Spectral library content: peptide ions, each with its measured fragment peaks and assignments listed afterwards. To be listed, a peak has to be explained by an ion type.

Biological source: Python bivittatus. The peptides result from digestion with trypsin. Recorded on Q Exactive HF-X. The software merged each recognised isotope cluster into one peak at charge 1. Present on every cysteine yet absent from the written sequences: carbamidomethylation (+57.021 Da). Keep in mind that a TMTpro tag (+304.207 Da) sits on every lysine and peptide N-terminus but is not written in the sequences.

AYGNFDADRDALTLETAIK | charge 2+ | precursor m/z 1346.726
305.214 3% <cleaved tag>
376.252 3% <b1>
451.320 15% <y1>
539.315 1% <b2>
564.404 4% <y2>
635.442 3% <y3>
710.380 1% <b4>
736.489 4% <y4>
865.532 2% <y5>
972.475 5% <b6>
978.616 1% <y6>
1079.664 1% <y7>
1158.536 2% <b8>
1263.783 2% <y9>
1429.666 6% <b10>
1534.913 8% <y11>
1613.789 1% <b12>
1720.977 11% <y13>
1956.961 3% <b15>
2040.001 1% <b16-H2O>
2058.011 4% <b16>
2129.048 6% <b17>
2214.137 3% <a18>
2242.133 6% <b18>
2317.203 1% <y18>
2692.442 100% <prec>
Posterior probability: 0.99